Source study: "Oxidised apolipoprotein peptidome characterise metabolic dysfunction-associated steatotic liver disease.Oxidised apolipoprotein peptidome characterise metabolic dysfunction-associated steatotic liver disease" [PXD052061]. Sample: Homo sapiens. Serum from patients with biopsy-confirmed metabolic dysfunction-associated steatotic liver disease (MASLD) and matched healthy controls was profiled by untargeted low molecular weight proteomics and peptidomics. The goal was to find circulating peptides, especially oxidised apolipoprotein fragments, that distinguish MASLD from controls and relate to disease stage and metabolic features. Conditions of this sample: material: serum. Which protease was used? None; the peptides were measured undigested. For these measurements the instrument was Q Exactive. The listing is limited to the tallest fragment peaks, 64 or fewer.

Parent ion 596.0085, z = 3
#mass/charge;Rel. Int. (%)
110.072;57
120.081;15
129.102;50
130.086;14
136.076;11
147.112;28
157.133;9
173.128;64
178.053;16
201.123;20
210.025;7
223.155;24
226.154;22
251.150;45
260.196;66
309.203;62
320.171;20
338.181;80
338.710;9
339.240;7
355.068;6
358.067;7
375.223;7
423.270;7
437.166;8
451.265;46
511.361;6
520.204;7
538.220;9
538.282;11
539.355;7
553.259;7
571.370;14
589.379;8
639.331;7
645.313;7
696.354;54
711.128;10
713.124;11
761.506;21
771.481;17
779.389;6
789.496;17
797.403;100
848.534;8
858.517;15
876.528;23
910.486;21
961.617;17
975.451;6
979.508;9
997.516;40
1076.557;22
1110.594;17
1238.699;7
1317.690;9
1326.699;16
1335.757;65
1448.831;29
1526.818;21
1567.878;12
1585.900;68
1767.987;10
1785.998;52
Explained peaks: 147.112 (y1 +K), 260.196 (y2 +L), 375.223 (y3 +D), 538.282 (y4 +Y), 639.331 (y5 +T), 320.171 (y5^2), 696.354 (y6 +G), 797.403 (y7 +T), 910.486 (y8 +I), 997.516 (y9 +S), 1110.594 (y10 +L), 1238.699 (y11 +K), 1335.757 (y12 +P), 1448.831 (y13 +L), 1585.900 (y14 +H), 201.123 (b2 +SL), 338.181 (b3 +H), 451.265 (b4 +L), 338.710 (b6^2 +PK), 789.496 (b7 +L), 876.528 (b8 +S), 1526.818 (b14), 129.102 (y1-H2O), 130.086 (y1-NH3), 779.389 (y7-H2O), 979.508 (y9-H2O), 1567.878 (y14-H2O), 771.481 (b7-H2O), 858.517 (b8-H2O), 173.128 (a2), 423.270 (a4), 761.506 (a7), 848.534 (a8), 1785.998 (prec), 223.155 (internal LH-CO), 226.154 (internal PK), 251.150 (internal LH), 339.240 (internal LPK), 437.166 (internal GTYD), 539.355 (internal PKLSI), 110.072 (H immonium), 136.076 (Y immonium)
Top hit: SLHLPKLSITGTYDLK
ID confidence: 99%
Theoretical neutral mass: 1785.0036 Da | Backbone bonds with an ion: 14 of 15 | Protein match: Alpha-1-antitrypsin (SERPINA1, P01009) | Precursor neutral mass: 1785.004 Da | Order not shown by the fragments: S1-L2